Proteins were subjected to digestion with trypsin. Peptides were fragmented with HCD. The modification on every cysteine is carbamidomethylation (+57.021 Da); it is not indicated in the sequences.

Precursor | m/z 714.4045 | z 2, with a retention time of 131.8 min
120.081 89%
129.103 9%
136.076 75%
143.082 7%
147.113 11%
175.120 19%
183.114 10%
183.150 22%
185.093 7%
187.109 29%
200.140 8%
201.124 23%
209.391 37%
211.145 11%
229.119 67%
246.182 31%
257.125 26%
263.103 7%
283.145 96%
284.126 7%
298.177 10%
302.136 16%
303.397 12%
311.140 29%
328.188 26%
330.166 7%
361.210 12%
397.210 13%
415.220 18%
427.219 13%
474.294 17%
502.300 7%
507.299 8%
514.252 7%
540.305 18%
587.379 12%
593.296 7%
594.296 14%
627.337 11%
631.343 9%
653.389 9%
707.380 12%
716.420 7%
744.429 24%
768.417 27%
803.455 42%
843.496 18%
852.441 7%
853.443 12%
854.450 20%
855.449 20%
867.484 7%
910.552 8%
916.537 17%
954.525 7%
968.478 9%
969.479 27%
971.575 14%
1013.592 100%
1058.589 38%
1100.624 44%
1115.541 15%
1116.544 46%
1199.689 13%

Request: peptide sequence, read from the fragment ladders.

A neutral mass of 1426.794 Da follows from the precursor at m/z 714.4045 with charge 2+.

y fragments, read from the C-terminus, starting with one water and one proton (19.018):
y1 147.113: +128.095 = K
y2 246.182: +99.069 = V
y3 361.210: +115.028 = D
y4 474.294: +113.084 = L/I
y5 587.379: +113.085 = L/I
y6 716.420: +129.041 = E
y7 803.455: +87.035 = S
y8 916.537: +113.082 = L/I
y9 1013.592: +97.055 = P
y10 1100.624: +87.032 = S
y11 1199.689: +99.065 = V
Spacing between the final y ion and MH+: 228.11 = a gap that may be D + L/I, or E + V, or M + P (this step gives no order)

b series, N-terminal end first, starting from the mass of a proton (1.007):
b2 229.119: +228.112 = a gap that may be D + L/I, or E + V, or M + P (this step gives no order)
b3 328.188: +99.069 = V
b4 415.220: +87.032 = S
b ion 954.525: +539.305 = a stretch of undetermined residues

From these steps alone: [gap 228.112]VSPLSELLDVK. L is written for L/I.

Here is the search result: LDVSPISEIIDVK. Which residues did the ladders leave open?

- LD: calculated 228.111, observed 228.112
The peptide's calculated mass is 1426.792 Da.

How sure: 0.99
Assignments: y1-H2O = 129.103, y1 = 147.113, a2 = 201.124, b2 = 229.119, y2 = 246.182, internal DVS-H2O = 284.126, internal SPI = 298.177, internal DVS = 302.136, b3 = 328.188, internal ISE = 330.166, y3 = 361.210, b4-H2O = 397.210, b4 = 415.220, internal PISE = 427.219, y4 = 474.294, y9²⁺ = 507.299, internal PISEI = 540.305, y5 = 587.379, internal PISEII = 653.389, y6 = 716.420, y7 = 803.455, y8 = 916.537, b9 = 954.525, y9 = 1013.592, y10 = 1100.624, y11 = 1199.689